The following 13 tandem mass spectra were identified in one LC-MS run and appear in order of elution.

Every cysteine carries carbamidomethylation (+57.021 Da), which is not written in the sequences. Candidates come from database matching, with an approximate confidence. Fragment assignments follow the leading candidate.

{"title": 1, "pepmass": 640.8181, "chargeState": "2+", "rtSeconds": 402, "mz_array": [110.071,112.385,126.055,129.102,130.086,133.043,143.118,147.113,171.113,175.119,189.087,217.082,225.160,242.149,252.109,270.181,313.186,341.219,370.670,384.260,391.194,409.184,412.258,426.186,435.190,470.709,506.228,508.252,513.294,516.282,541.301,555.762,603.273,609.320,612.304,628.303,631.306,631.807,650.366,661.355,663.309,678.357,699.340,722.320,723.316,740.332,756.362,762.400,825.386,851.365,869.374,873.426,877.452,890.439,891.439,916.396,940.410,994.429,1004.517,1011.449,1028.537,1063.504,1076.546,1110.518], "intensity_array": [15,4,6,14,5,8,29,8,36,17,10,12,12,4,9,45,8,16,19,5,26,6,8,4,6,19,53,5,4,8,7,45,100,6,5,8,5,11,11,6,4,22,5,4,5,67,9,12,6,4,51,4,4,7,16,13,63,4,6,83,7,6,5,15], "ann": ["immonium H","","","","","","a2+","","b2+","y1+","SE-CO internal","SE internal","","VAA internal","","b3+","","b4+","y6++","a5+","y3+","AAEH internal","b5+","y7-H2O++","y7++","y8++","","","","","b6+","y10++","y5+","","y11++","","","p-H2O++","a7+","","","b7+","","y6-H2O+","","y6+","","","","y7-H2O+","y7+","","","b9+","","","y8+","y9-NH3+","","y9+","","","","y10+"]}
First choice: GLVAAEHPDSER 0.99
Formula: C53H85N17O20
Calculated mass: 1279.6157 Da
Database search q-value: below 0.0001
Order not fixed by the main ion series: P8-D9, S10-E11
Looks chimeric with: RVEQDAGCLETAEEGKK (3+), giving 147.11 (y1+); 628.30 (b5+); 661.36 (y6+); 699.34 (b6+); 756.36 (b7+); 762.40 (y7+); 891.44 (y8+); 916.40 (b8+)

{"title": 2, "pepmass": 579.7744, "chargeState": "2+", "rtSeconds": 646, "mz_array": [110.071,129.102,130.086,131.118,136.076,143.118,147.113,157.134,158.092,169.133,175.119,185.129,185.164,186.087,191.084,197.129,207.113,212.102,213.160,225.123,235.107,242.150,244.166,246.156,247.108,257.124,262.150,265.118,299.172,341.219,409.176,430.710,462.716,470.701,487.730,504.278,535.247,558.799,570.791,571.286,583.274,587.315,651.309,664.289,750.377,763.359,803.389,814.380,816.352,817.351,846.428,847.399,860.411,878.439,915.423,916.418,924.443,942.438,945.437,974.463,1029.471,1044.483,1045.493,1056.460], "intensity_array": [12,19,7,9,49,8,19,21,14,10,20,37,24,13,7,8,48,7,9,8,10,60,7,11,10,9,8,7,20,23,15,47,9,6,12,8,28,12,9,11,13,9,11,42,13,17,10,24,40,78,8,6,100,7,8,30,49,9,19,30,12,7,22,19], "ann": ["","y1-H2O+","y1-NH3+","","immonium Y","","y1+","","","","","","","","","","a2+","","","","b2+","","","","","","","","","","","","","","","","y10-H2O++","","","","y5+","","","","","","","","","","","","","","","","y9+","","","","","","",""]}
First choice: AYGGNIGYSEK 0.90
Formula: C51H75N13O18
Calculated mass: 1157.5353 Da
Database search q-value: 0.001
Order not fixed by the main ion series: A1-Y2, G3-I6, G7-E10
Looks chimeric with: MSQYM(ox)ESLR (2+), giving 175.12 (y1+); 504.28 (y4+); 651.31 (y5+); 814.38 (y6+); 942.44 (y7+); 1029.47 (y8+)

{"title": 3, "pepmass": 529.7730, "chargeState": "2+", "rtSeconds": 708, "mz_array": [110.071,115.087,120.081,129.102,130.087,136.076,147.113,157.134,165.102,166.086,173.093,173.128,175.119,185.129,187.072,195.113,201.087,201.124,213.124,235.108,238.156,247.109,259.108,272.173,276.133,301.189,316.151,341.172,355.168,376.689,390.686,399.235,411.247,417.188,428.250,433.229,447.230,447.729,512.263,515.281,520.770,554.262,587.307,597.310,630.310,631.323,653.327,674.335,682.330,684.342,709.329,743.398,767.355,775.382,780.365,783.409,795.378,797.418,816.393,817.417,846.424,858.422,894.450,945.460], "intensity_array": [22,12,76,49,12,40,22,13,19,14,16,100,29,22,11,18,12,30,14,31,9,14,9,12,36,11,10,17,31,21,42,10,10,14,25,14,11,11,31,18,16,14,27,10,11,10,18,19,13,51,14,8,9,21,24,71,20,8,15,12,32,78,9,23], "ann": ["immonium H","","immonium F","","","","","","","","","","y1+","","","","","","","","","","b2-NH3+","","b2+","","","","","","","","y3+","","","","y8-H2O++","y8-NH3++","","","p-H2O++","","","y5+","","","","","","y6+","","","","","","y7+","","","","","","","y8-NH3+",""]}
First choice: FQVSADVHR 0.98
Formula: C46H71N15O14
Calculated mass: 1057.5305 Da
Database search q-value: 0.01
Order not fixed by the main ion series: F1-Q2, A5-D6, V7-H8

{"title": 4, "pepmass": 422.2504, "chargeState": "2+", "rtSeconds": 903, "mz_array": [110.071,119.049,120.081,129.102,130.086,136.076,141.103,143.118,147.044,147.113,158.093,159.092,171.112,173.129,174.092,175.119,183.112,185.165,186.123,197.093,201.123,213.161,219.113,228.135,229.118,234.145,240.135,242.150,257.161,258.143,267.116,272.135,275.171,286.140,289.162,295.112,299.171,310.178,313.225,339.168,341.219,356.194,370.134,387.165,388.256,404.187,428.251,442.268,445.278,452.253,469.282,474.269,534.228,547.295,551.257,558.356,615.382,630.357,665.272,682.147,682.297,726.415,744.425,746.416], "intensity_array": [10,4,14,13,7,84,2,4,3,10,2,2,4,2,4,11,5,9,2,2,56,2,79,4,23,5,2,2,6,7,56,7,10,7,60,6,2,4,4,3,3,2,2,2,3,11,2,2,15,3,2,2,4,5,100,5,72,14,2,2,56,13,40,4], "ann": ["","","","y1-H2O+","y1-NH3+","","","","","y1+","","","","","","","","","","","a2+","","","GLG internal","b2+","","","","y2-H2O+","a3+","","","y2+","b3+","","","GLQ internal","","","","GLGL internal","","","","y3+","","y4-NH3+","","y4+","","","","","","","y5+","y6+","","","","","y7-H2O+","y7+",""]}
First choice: VEGLGLQK 0.99
Formula: C37H66N10O12
Calculated mass: 842.4862 Da
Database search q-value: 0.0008
Order not fixed by the main ion series: none

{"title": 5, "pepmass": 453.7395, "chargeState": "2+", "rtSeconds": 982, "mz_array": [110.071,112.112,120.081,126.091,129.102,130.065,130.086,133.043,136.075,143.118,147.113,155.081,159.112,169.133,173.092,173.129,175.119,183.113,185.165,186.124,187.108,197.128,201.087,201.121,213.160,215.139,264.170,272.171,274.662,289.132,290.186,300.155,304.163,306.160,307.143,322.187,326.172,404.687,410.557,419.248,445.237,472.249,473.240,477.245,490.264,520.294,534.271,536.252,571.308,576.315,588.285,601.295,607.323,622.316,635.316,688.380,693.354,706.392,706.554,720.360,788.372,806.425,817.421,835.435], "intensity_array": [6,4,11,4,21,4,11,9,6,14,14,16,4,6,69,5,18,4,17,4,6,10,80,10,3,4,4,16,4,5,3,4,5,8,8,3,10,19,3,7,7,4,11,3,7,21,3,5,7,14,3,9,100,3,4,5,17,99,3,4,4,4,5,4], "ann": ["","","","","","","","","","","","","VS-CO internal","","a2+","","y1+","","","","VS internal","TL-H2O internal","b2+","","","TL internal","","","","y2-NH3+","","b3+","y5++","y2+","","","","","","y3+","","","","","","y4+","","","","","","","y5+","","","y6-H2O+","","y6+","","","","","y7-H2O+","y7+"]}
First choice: AEVSTLMR 0.99
Formula: C37H67N11O13S
Calculated mass: 905.4641 Da
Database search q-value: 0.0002
Order not fixed by the main ion series: none

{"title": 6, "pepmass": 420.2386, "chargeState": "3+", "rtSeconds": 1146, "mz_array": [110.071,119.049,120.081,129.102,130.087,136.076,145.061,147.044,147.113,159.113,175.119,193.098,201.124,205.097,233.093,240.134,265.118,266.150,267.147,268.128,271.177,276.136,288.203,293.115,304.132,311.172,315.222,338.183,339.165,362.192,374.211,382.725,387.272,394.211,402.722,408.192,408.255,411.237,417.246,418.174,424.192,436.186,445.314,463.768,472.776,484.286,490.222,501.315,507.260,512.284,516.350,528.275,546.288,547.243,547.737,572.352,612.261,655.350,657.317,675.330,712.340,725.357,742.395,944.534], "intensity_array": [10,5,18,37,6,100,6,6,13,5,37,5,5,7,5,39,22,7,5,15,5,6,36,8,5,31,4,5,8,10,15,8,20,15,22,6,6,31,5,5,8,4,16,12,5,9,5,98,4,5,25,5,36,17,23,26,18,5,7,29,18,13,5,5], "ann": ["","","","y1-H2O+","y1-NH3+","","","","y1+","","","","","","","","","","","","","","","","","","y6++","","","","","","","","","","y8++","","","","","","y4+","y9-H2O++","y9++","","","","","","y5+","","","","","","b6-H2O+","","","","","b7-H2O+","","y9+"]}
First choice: QSVEADIAGLKK 0.90
Formula: C54H95N15O19
Calculated mass: 1257.6929 Da
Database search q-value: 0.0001
Order not fixed by the main ion series: Q1-V3, A5-D6, G9-K11

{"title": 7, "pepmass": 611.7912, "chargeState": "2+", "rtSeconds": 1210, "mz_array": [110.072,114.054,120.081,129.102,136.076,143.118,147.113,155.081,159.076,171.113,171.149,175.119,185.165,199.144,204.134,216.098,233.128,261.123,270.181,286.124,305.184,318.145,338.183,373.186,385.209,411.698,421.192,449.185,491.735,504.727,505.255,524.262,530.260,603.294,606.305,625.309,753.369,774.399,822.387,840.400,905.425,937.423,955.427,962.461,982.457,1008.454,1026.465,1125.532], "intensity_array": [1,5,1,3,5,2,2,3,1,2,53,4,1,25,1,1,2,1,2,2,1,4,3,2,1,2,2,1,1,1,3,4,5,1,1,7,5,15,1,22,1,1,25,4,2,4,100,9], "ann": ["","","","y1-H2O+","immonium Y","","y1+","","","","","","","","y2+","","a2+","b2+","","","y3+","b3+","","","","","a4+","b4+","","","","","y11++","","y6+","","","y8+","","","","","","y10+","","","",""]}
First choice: YPGMPASDVTGK 0.90
Formula: C53H83N13O18S
Calculated mass: 1221.5700 Da
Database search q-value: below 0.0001
Order not fixed by the main ion series: P5-A6, S7-V9

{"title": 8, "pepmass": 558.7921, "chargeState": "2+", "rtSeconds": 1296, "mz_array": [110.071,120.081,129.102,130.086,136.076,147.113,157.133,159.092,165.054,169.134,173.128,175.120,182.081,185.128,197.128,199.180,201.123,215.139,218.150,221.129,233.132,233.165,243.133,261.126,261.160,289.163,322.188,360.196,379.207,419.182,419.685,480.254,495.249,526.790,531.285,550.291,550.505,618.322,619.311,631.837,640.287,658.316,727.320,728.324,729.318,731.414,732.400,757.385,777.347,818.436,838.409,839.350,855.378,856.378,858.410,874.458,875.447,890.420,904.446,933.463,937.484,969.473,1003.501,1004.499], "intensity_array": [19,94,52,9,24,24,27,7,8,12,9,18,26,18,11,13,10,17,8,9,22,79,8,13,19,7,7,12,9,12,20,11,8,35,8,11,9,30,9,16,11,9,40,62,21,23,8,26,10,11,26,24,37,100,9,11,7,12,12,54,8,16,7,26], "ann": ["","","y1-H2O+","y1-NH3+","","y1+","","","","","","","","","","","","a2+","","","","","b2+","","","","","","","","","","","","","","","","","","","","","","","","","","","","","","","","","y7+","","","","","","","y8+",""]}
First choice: LEQEIDELK 0.90
Formula: C48H81N11O19
Calculated mass: 1115.5710 Da
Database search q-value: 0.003
Order not fixed by the main ion series: Q3-L8
Looks chimeric with: FLQSCTGFR (2+), giving 175.12 (y1+); 261.16 (b2+); 322.19 (y2+); 379.21 (y3+); 480.25 (y4+); 640.29 (y5+); 727.32 (y6+); 855.38 (y7+)

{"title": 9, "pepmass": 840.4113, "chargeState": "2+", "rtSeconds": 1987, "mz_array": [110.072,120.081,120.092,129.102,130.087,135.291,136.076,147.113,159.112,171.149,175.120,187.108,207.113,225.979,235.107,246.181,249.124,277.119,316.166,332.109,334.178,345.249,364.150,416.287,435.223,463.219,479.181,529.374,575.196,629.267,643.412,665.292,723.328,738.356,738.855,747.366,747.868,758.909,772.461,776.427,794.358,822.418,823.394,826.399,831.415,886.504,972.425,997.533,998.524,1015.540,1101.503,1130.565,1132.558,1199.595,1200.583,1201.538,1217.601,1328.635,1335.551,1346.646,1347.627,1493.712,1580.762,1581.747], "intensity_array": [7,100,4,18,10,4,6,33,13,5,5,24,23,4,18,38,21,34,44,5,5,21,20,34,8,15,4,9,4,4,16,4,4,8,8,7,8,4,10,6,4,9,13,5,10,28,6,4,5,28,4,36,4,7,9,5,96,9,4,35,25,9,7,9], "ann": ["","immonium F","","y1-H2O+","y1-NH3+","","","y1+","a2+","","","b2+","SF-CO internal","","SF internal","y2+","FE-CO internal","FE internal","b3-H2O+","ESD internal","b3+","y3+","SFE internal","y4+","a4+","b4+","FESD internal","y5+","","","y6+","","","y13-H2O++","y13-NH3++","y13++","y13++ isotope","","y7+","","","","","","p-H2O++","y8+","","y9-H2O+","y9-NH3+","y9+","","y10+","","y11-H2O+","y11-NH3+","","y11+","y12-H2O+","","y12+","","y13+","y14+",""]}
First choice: VSFESDENENIAVVK 0.99
Formula: C72H114N18O28
Calculated mass: 1678.8050 Da
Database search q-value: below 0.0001
Order not fixed by the main ion series: none

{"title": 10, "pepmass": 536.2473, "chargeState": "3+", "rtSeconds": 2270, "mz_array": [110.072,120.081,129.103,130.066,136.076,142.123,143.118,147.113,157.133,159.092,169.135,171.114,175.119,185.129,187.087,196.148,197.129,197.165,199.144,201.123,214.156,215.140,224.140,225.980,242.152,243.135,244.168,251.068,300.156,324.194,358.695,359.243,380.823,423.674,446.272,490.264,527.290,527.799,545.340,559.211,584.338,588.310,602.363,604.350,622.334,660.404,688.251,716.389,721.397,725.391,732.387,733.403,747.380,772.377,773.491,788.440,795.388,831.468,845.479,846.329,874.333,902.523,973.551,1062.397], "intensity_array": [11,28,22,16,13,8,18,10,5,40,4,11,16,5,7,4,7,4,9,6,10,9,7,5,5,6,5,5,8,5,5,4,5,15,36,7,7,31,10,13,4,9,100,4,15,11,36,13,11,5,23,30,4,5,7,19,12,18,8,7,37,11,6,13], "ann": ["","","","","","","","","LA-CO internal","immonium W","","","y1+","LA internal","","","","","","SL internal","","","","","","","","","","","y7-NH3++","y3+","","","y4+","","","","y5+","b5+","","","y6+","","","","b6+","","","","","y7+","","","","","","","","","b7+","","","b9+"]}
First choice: GDRDDEWMGVSLAR 0.99
Formula: C66H103N21O24S
Calculated mass: 1605.7206 Da
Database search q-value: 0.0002
Order not fixed by the main ion series: G1-D5, L12-A13

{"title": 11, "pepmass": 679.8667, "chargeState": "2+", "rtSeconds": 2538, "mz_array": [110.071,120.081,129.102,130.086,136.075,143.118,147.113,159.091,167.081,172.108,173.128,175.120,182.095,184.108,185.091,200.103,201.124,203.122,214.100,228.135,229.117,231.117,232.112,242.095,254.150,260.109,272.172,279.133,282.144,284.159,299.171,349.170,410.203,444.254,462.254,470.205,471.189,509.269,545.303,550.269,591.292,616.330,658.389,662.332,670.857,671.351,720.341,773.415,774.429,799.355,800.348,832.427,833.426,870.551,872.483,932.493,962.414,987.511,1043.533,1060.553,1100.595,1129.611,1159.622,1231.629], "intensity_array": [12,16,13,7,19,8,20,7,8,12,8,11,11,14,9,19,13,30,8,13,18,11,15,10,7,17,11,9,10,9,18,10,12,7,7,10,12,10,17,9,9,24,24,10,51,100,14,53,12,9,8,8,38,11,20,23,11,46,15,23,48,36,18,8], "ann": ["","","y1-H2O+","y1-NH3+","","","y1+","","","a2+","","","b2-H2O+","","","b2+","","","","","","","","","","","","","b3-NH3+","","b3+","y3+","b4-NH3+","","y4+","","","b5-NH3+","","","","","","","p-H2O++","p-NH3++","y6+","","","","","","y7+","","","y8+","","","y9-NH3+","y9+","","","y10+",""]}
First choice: QAVQVLEELSDK 0.90
Formula: C58H99N15O22
Calculated mass: 1357.7089 Da
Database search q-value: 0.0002
Order not fixed by the main ion series: Q1-A2, S10-D11
Looks chimeric with: QMIDVDLTATPR (2+), giving 175.12 (y1+); 260.11 (b2+); 272.17 (y2+); 444.25 (y4+); 545.30 (y5+); 658.39 (y6+); 773.42 (y7+); 872.48 (y8+); 987.51 (y9+); 1100.60 (y10+); 1231.63 (y11+)

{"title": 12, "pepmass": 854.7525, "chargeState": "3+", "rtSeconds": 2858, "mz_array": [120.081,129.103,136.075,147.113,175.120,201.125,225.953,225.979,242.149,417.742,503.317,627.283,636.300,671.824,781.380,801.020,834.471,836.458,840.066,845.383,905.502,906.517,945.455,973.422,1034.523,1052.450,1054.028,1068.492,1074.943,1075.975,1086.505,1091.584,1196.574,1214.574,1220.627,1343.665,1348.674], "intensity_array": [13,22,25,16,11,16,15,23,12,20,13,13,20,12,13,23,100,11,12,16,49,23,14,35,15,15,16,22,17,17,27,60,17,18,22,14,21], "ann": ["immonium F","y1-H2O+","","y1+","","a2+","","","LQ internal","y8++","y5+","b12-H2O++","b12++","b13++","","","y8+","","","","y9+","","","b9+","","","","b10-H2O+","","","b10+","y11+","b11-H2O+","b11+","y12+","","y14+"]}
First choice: EVDGDRDSVLQGAEGEAPSFSGIVK 0.90
Formula: C108H172N30O42
Calculated mass: 2561.2245 Da
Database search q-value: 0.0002
Order not fixed by the main ion series: E1-V9, G15-E16, P18-F20, S21-V24

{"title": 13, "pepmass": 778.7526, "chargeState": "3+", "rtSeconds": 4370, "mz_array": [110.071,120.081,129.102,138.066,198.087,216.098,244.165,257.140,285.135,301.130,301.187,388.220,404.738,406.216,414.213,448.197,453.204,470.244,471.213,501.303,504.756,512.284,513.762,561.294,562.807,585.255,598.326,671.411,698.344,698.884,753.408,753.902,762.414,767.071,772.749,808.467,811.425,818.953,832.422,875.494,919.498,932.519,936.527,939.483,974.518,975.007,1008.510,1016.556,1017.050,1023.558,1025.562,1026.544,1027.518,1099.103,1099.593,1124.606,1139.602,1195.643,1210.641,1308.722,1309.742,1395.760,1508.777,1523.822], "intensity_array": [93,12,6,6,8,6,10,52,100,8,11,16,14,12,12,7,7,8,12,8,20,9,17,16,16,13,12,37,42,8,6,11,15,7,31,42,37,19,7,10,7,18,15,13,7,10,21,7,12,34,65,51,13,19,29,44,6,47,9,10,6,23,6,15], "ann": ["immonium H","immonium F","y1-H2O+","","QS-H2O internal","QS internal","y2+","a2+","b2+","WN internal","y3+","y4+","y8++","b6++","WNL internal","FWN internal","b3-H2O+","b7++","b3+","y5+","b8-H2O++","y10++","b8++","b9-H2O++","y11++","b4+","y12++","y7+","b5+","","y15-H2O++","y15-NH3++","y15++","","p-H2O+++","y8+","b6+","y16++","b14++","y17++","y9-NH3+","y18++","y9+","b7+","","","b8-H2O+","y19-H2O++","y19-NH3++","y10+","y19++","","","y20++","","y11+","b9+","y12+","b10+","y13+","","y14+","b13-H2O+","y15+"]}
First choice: HFWNLIQSLATSQHGLLSGPK 0.99
Formula: C107H164N30O29
Calculated mass: 2333.2280 Da
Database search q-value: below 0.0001
Order not fixed by the main ion series: G15-L16, P20-K21

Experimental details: The analysed material came from Scophthalmus maximus. Protein cleavage by trypsin. Fragmentation by HCD; spectra measured on Q Exactive HF.